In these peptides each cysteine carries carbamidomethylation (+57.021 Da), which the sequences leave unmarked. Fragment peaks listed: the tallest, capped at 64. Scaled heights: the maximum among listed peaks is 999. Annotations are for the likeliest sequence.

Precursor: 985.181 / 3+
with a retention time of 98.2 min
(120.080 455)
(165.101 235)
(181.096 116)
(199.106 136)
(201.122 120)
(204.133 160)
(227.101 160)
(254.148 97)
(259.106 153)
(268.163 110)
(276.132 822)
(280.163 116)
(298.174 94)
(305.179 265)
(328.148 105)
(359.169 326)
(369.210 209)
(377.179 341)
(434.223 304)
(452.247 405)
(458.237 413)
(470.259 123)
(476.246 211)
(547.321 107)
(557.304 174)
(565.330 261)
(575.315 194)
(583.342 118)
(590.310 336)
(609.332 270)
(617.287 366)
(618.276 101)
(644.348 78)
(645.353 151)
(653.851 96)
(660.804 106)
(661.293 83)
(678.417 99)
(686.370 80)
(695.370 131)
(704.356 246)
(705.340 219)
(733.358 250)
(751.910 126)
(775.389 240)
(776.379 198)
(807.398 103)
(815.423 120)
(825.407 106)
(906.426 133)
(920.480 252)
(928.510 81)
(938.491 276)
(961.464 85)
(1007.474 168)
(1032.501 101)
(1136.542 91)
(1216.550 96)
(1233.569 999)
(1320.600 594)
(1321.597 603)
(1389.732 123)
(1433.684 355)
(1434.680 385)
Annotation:
204.133  y2 +GK
305.179  y3 +T
434.223  y4 +E
590.310  y6 +GV
704.356  y7 +N
775.389  y8 +A
906.426  y9 +M
1007.474  y10 +T
1233.569  y12 +PE
617.287  y12++
1320.600  y13 +S
660.804  y13++
1433.684  y14 +L
276.132  b2 +FQ
377.179  b3 +T
476.246  b4 +V
575.315  b5 +V
825.407  b7 +SY
938.491  b8 +L
1216.550  y12-NH3
259.106  b2-NH3
359.169  b3-H2O
458.237  b4-H2O
557.304  b5-H2O
807.398  b7-H2O
920.480  b8-H2O
1389.732  b13-H2O
547.321  a5
181.096  internal PT-H2O
199.106  internal PT
201.122  internal TV
227.101  internal PE
280.163  internal PTV-H2O
298.174  internal PTV
328.148  internal PET
369.210  internal PTVA
470.259  internal PTVAT
583.342  internal PTVATI
120.080  F immonium
1321.597  y13 iso1
1434.680  y14 iso1
Rank 1: FQTVVSYLPTVATILSPETMANGVETGK
Match probability: 0.99
Mods: none
Elemental formula: C132H213N31O43S
Matched intensity: 76%
Bond coverage: 17 of 27
Order taken from the database: F1-Q2, S6-Y7, P9-I14, P17-E18, G23-V24, G27-K28

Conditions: The material is from Marchantia polymorpha. Sample details: run type: fraction series; material: thallus with rhizoids; pooled conditions: Tak-1, Tak-2, Mpfer-1, Mpmri-1; extract: strong cation exchange fractionation; fraction: SCX fraction 8. Proteins were proteolysed with trypsin. Fragmentation was carried out by HCD, with Q Exactive Plus as the instrument.